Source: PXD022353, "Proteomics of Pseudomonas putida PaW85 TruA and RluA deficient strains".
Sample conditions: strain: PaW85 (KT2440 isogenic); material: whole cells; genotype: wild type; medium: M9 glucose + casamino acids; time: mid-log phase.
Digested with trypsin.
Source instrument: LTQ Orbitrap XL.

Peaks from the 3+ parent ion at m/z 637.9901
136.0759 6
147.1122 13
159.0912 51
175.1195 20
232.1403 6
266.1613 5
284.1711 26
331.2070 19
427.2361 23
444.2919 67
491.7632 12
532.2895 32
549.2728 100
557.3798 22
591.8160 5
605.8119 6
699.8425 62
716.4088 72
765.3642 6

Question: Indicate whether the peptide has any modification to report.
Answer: No modification to report.

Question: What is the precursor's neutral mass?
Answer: It comes to 1910.948 Da, via (m/z − 1.00728) × 3.

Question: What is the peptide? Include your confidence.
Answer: RLFDLAHEDIMGMVHK
Probability: 0.99

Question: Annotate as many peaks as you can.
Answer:
y1	147.1122
y2-H2O	266.1613
y2	284.1711
b7 2+	427.2361
b8 2+	491.7632
b4	532.2895
b9 2+	549.2728
b10 2+	605.8119
b12 2+	699.8425
b6	716.4088
b13 2+	765.3642

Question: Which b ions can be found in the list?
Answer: b4, b6, b7, b8, b9, b10, b12 and b13.

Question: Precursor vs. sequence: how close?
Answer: The mass error is -0.5 ppm, as the calculated m/z is 637.9904.